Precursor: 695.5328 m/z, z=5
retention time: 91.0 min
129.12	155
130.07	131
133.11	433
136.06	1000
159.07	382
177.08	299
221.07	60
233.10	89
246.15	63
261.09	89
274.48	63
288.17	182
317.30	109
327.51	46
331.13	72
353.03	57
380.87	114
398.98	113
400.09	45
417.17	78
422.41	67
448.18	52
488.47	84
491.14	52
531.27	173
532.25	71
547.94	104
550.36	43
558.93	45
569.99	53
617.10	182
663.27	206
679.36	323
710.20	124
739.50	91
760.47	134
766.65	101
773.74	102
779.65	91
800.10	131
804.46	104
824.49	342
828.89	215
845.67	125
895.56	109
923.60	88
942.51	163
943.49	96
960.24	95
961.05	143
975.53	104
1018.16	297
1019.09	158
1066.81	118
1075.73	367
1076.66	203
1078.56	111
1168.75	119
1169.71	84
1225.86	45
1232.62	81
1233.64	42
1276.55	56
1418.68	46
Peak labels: y2 +LR (288.17), y3 +E (417.17), y4 +N (531.27), y7 +TFY (942.51), y9 +HH[Oxidation] (1232.62), y9^2 (617.10), y10 +W (1418.68), y11^2 +I (766.65), y15^2 (1018.16), y16^2 +D (1075.73), y17^2 +W (1168.75), y17^3 (779.65), y18^2 +N (1225.86), y19^2 +T (1276.55), b2 +YP (261.09), b8 (923.60), b10^2 +TN (569.99), b11^2 +W (663.27), y6-17 (824.49), y8-17 (1078.56), a2 (233.10), y15^3 or b6-18 (679.36), imm Y (136.06), imm W (159.07), y4 13C (532.25), y7 13C (943.49), y9 13C (1233.64)
Possible sequences:
- YPIEHGIITNWDDMEKIWHH[Oxidation]TFYNELR, 70%
- YPIEHGIITNWDDMEKIWH[Oxidation]HTFYNELR, 15%

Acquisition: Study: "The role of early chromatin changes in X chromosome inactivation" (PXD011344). The biological material was derived from Mus musculus. Experimental condition: strain: TX1072 female embryonic stem cell line or derived clone; material: embryonic stem cell nuclear extract; extract: anti-FLAG immunoprecipitation, on-bead digest. The enzyme used for digestion was trypsin. The measurements used Orbitrap Fusion as the mass spectrometer and HCD for fragmentation. Low-resolution MS/MS; allow 0.5 m/z on fragment masses.